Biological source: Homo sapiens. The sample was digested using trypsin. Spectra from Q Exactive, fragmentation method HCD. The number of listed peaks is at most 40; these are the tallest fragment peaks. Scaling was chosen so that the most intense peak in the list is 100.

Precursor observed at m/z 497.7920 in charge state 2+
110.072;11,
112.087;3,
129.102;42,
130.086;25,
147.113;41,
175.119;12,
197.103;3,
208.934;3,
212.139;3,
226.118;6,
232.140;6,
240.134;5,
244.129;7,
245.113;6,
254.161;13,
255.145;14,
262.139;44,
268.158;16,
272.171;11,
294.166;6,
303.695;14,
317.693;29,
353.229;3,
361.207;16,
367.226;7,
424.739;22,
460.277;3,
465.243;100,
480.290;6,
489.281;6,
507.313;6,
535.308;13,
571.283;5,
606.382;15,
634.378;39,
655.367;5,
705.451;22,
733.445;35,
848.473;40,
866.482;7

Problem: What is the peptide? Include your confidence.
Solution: HRQIVVDK
Match confidence: 0.99
Other contenders: n/a

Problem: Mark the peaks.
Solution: y2 262.139, y1-H2O 129.102, y1 147.113, b7 848.473, b5 634.378, b6 733.445, b5++ 317.693, y1-NH3 130.086, a6 705.451, b7++ 424.739, b4++ 268.158, y3 361.207, a5 606.382, b4 535.308, Imm-H 110.072, b6++ 367.226, y2-H2O 244.129, p-NH3++ 489.281, b2 294.166, y2-NH3 245.113, a4 507.313, y4 460.277, Imm-R-NH3 112.087

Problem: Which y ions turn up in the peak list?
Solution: y1, y2, y3 and y4.

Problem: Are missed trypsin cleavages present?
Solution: 1, on the C-terminal side of R2.